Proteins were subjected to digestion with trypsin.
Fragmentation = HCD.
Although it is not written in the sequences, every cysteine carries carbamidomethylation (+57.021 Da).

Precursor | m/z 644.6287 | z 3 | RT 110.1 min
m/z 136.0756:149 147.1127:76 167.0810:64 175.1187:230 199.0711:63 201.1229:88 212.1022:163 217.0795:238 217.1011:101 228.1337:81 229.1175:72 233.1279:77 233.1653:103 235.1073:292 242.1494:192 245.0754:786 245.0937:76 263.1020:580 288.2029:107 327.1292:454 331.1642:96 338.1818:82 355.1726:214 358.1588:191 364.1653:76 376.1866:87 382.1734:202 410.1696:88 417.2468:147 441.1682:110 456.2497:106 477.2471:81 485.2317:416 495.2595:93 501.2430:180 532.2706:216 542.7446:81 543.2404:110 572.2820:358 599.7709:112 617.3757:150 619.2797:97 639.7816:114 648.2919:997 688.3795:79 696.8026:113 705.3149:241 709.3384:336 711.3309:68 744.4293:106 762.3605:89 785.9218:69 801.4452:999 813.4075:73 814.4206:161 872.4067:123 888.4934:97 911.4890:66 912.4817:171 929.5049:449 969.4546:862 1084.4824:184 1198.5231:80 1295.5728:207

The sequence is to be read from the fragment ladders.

The precursor, m/z 644.6287 with charge state 3+, has neutral mass 1930.864 Da.

y ladder, starting at 19.018 for water plus a proton, read from the C-terminus:
y1 175.1187: +156.1009 = R
y2 338.1818: +163.0631 = Y
y3 501.2430: +163.0612 = Y
y4 572.2820: +71.0390 = A
y5 709.3384: +137.0564 = H
y6 872.4067: +163.0683 = Y
y7 969.4546: +97.0479 = P
y8 1084.4824: +115.0278 = D
y9 1198.5231: +114.0407 = N
y10 1295.5728: +97.0497 = P
Interval from the last y ion to the full peptide (MH+): 636.30 = an unresolved gap

Stepping through the b ions from the N-terminus, beginning from a proton (1.007):
b2 263.1020: +262.0947 = possibly D + F, or M + M
b3 410.1696: +147.0676 = F

Between the cleavages of b 410.1696 and y 1295.5728, by the precursor mass: 227.14 = possibly A + R, or L/I + N, or Q + V

From these steps alone: <262.0947>F<227.14>PNDPYHAYYR.

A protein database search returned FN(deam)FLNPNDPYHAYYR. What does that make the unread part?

Gap 262.0947 -> FN(deam) (262.095)
Gap 227.14 -> LN (227.127)
Total: 1930.864 Da calculated, 1930.864 Da from the precursor.

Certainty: 0.99
Peak identities: {"y1": 175.1187, "y2": 338.1818, "y3": 501.2430, "y4": 572.2820, "y5": 709.3384, "y5++": 355.1726, "y6": 872.4067, "y7": 969.4546, "y7++": 485.2317, "y8": 1084.4824, "y8++": 542.7446, "y9": 1198.5231, "y9++": 599.7709, "y10": 1295.5728, "y10++": 648.2919, "y11++": 705.3149, "b2": 263.1020, "b3": 410.1696, "y10-NH3++": 639.7816, "y11-NH3++": 696.8026, "b2-H2O": 245.0937, "b5-H2O": 619.2797, "a2": 235.1073, "a3": 382.1734, "int(NP)": 212.1022, "int(LN)": 228.1337, "int(PND)": 327.1292, "int(N(deam)FL)": 376.1866, "int(NPND)": 441.1682, "Y immonium": 136.0756}
Likely interfering peptide: DEIQGVIDEIR [z=2] - b2 245.0754, y2 288.2029, b3 358.1588, y3 417.2468, y4 532.2706, b5 543.2404, y7 801.4452, y8 929.5049